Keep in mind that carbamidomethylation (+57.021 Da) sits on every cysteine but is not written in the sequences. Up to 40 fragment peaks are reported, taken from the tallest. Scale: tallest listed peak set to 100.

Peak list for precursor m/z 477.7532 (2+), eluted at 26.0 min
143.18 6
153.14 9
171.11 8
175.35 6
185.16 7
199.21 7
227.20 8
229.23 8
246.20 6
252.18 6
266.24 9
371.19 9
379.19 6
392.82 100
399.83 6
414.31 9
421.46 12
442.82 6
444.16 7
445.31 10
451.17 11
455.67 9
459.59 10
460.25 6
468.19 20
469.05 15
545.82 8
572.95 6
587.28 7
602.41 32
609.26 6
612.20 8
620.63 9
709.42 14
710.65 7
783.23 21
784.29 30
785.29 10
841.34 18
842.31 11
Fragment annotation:
a2: 143.18
y1: 153.14
b2: 171.11
y6++: 392.82
y7++: 421.46
y3: 444.16
y6 or b7-H2O: 784.29
y7: 841.34
y7 isotope: 842.31
Proposed peptide: LGPNEQYK[Label:13C(6)] 98%
PTMs: a heavy SILAC label on K8
Chemical formula: C36[13C]6H65N11O14
Monoisotopic mass: 953.4914 Da
Backbone bonds with an ion: 4 of 7
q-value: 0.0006
Species: Mus musculus

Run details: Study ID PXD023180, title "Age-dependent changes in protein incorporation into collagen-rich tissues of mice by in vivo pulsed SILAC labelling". The sample was sourced from Mus musculus. Experimental condition: treatment: pulsed SILAC heavy lysine diet. Protease used: trypsin. Precursors were fragmented using CID. Low-resolution MS/MS; allow 0.5 m/z on fragment masses.